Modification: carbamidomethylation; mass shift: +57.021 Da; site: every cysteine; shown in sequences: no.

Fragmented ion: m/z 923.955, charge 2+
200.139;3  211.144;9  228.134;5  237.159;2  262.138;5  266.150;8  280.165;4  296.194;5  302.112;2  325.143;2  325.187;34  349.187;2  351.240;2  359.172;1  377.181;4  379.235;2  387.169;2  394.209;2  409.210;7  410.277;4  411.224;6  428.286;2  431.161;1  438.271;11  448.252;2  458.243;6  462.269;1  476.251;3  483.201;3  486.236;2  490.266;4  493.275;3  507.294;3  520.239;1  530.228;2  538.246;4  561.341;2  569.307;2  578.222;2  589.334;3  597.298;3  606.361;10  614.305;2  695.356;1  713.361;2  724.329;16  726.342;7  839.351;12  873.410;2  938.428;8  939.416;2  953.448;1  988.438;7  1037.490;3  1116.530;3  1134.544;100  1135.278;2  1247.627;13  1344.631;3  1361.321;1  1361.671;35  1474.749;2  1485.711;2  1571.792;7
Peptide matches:
* VCP(ox)INLPVVDWEFDK, probability 0.55
* none of these, probability 0.45
Peak labels: 1134.54 is y9, 1361.67 is y11, 325.19 is int NLP, 724.33 is y5, 1247.63 is y10, 839.35 is y6, 438.27 is int INLP, 211.14 is int LP, 938.43 is y7, 726.34 is int PVVDWE, 409.21 is y3, 458.24 is a4, 411.22 is int PVVD, 228.13 is int IN, 296.19 is int PVV, 262.14 is y2, 538.25 is y4, 200.14 is int IN-CO, 1116.53 is y9-H2O, 1037.49 is y8, 597.30 is int PVVDW, 1344.63 is y11-NH3, 713.36 is b6, 486.24 is b4, 302.11 is int DW, 387.17 is int CP(ox)I, 578.22 is int DWEF, 1474.75 is y12, 695.36 is b6-H2O, 520.24 is y4-H2O

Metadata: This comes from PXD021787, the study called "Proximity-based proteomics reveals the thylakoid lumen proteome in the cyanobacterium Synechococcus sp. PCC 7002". The study covers Synechococcus sp. and Picosynechococcus sp. PCC 7002. Recorded for this sample: strain: PCC 7002; material: cells; medium: A+ medium, 37 °C, continuous light; treatment: biotin-phenol 2.5 mM 30 min then H2O2 10 mM 1 min (APEX2 labelling); extract: streptavidin enrichment of biotinylated proteins, on-bead trypsin digest. Proteins were digested with trypsin. The instrument used was Q Exactive HF-X. Fragments with a clear isotope pattern were recalculated as singly charged ions.